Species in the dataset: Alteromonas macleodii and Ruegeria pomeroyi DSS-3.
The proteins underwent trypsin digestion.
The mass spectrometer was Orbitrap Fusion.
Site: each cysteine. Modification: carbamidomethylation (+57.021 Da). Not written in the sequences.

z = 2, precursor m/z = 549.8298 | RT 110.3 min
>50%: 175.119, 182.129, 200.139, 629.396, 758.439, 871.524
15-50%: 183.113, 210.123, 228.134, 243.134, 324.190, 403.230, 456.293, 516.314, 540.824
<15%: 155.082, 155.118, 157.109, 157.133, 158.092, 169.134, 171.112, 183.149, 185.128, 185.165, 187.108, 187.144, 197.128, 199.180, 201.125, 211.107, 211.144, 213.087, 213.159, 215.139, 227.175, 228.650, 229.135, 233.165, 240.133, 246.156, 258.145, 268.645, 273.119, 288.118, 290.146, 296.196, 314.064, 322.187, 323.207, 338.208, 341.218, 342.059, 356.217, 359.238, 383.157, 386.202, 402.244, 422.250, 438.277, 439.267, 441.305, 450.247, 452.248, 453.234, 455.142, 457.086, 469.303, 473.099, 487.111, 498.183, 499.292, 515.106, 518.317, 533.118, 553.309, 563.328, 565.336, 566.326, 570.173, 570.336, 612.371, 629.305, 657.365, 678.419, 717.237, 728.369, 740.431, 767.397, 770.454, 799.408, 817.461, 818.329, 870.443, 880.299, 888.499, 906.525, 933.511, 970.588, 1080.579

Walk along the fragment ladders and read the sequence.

The precursor ion (m/z 549.8298, charge 2+) has a neutral mass of 1097.645 Da.

y series from the C-terminal end, starting value H2O + H+ (19.018):
y1 175.119: +156.101 = R
y2 290.146: +115.027 = D
y3 403.230: +113.084 = L/I
y4 516.314: +113.084 = L/I
y5 629.396: +113.082 = L/I
y6 758.439: +129.043 = E
y7 871.524: +113.085 = L/I
y8 970.588: +99.064 = V
Gap from the last y ion to MH+: 128.06 = Q

The b ladder begins at 1.007 (a proton) and is read from the N-terminus:
b2 228.134: +227.127 = a mass that would fit A + R, or L/I + N, or Q + V
b3 341.218: +113.084 = L/I

Calculated mass 1097.644 Da; matched peptide QVLELLLDR. Caveat: nothing in these steps tells L from I.

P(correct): 0.99
Ion assignments: 175.119 -> y1, 290.146 -> y2, 403.230 -> y3, 516.314 -> y4, 629.396 -> y5, 758.439 -> y6, 871.524 -> y7, 970.588 -> y8, 228.134 -> b2, 341.218 -> b3, 157.109 -> y1-H2O, 158.092 -> y1-NH3, 273.119 -> y2-NH3, 386.202 -> y3-NH3, 499.292 -> y4-NH3, 612.371 -> y5-NH3, 740.431 -> y6-H2O, 210.123 -> b2-H2O, 211.107 -> b2-NH3, 323.207 -> b3-H2O, 324.190 -> b3-NH3, 452.248 -> b4-H2O, 453.234 -> b4-NH3, 565.336 -> b5-H2O, 678.419 -> b6-H2O, 906.525 -> b8-H2O, 200.139 -> a2, 540.824 -> precursor-H2O(2+), 185.165 -> int VL-CO, 199.180 -> int LL-CO, 213.159 -> int VL, 215.139 -> int LE-CO, 227.175 -> int LL, 243.134 -> int LE, 338.208 -> int LEL-H2O, 356.217 -> int LEL, 469.303 -> int LELL